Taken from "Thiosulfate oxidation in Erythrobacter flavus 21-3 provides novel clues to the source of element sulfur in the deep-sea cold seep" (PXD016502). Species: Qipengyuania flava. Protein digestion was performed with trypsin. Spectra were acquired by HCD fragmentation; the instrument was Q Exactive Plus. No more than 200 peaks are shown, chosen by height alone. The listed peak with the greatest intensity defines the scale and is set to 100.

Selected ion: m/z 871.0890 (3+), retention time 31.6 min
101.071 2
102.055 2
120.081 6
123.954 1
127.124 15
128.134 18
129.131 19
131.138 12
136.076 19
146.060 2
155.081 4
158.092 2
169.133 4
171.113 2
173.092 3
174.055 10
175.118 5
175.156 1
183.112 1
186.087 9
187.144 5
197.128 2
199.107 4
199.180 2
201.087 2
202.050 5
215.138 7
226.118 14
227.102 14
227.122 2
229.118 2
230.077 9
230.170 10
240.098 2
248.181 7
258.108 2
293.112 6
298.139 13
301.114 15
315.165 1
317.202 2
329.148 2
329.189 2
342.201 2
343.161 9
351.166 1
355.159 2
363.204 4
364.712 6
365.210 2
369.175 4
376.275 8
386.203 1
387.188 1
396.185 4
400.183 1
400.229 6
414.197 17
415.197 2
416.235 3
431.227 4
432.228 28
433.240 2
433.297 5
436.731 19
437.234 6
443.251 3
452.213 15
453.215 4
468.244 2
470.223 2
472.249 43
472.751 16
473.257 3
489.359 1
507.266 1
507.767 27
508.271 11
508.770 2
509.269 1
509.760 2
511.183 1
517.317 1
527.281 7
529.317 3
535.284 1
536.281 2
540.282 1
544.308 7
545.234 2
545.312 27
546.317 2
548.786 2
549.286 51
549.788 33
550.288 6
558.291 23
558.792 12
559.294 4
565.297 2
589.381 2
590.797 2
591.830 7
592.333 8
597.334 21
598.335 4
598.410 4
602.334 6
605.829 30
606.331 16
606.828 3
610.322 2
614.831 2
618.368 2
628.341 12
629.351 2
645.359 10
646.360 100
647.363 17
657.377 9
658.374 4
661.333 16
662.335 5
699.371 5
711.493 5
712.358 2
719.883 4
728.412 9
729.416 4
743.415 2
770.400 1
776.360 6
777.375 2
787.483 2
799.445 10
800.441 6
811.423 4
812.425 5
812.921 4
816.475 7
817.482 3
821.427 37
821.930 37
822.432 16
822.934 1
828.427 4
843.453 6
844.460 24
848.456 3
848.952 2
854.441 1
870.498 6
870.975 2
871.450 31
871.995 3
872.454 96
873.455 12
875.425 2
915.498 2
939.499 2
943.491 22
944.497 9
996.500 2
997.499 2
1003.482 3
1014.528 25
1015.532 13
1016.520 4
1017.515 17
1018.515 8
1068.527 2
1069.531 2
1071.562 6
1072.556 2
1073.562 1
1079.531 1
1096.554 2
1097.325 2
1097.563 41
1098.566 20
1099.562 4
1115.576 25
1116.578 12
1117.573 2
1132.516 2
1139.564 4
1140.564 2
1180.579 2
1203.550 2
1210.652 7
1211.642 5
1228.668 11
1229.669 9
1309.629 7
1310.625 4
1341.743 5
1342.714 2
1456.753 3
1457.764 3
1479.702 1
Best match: [TMT6plex]-ADLQAAW[Dioxidation]YEVAEQVDPLM[Oxidation]ER - about even
Precursor neutral mass: 2610.245 Da
Peak labels:
101.071	imm(Q)
102.055	imm(E)
127.124	reporter ion
128.134	reporter ion
129.131	reporter ion
131.138	reporter ion
136.076	imm(Y)
158.092	y1-NH3
175.118	y1
230.170	cleaved tag
416.235	b2
529.317	b3
597.334	y5-CH4SO
598.335	y5-CH4SO iso1
657.377	b4
661.333	y5
662.335	y5 iso1
712.358	y6-CH4SO
728.412	b5
729.416	b5 iso1
776.360	y6
799.445	b6
811.423	y7-CH4SO
875.425	y7
1003.482	y8
1017.515	b7
1018.515	b7 iso1
1068.527	y9-CH4SO
1069.531	y9-CH4SO iso1
1132.516	y9
1139.564	y10-CH4SO
1140.564	y10-CH4SO iso1
1180.579	b8
1203.550	y10
1309.629	b9
1310.625	b9 iso1